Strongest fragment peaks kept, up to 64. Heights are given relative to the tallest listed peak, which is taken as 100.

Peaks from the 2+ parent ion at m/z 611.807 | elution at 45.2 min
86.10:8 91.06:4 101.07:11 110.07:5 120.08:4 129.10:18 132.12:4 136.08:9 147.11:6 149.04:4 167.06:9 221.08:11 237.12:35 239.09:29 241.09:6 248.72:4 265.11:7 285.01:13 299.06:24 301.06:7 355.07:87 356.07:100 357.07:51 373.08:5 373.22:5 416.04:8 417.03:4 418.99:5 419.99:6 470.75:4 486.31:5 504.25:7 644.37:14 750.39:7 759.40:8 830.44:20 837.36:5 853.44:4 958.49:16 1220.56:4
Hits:
1. TYQADGTLTPR, 0.99
Modified residues: none | Elemental formula: C52H83N15O19 | Calculated monoisotopic mass: 1221.5990 Da | Explained intensity: 24% | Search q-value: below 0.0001 | Measured neutral mass: 1221.599 Da | Order not shown by the fragments: T1-Y2, G6-T7, T9-R11
Ion assignments: y3 (373.22) | y4 (486.31) | y6 (644.37) | y7 (759.40) | y8 (830.44) | y9 (958.49) | b2 (265.11) | y9-H2O++ (470.75) | a2 (237.12) | imm. L/I (86.10) | imm. Q (101.07) | imm. Y (136.08)

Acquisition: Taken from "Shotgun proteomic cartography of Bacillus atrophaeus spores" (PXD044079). Sample source (organism): Bacillus atrophaeus ATCC 9372. Sample conditions: strain: ATCC 9372; material: spores; extract: SDS-PAGE single band, trypsin digest. The proteins were cleaved with trypsin. The mass spectrometer used for acquisition was Q Exactive HF.